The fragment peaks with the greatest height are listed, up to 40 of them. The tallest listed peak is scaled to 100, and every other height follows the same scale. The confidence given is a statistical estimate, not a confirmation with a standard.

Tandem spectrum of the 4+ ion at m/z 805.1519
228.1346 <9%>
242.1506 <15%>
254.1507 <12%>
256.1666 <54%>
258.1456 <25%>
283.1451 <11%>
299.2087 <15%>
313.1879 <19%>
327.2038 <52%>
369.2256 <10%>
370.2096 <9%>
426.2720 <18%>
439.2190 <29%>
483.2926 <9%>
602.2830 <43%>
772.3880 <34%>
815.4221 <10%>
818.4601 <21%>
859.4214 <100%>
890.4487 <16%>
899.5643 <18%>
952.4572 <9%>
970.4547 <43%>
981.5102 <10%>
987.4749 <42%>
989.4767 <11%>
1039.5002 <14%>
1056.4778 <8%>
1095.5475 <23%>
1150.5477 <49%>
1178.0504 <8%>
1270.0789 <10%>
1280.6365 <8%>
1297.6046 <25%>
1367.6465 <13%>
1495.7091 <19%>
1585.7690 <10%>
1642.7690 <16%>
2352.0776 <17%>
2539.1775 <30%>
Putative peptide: AIAAVGPVSVAIDAGHESFQFYQSGIYYEK, strong, 90%
Chemical formula: C149H217N35O45
Calculated monoisotopic mass: 3216.5768 Da
Precursor mass error: +0.5 ppm
Explained intensity: 68%
Backbone bonds with an ion: 12 of 29
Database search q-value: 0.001
Source protein: Cathepsin La isoform X1 (ctsla, A0A8M2BCJ2)
Protein positions: 277-306
Species: Danio rerio
Measured neutral mass: 3216.578 Da
Ion assignments: 859.4214 -> y7 | 256.1666 -> b3 | 327.2038 -> b4 | 1150.5477 -> y9 | 602.2830 -> y4 | 970.4547 -> y8-NH3 | 987.4749 -> y8 | 772.3880 -> y6 | 2539.1775 -> y22 | 439.2190 -> y3 | 1297.6046 -> y10 | 258.1456 -> y2-H2O | 426.2720 -> b5 | 299.2087 -> a4 | 242.1506 -> AAV internal | 254.1507 -> VGP internal | 228.1346 -> AVG internal | 483.2926 -> b6

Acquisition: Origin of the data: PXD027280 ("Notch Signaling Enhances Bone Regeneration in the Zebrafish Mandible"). Material from Danio rerio was analysed. Homogenized mandible tissue protein (200 µg) digested by FASP with LysC and trypsin, C18 desalted; nanoUPLC 180 min reversed-phase gradient on Q Exactive HF, positive ESI, Top15 data-dependent HCD. The sample: material: regenerating mandible tissue. The digest was prepared with trypsin. Data acquired on Q Exactive HF. Processing: isotope clusters collapsed and converted to charge 1; other peaks left as measured.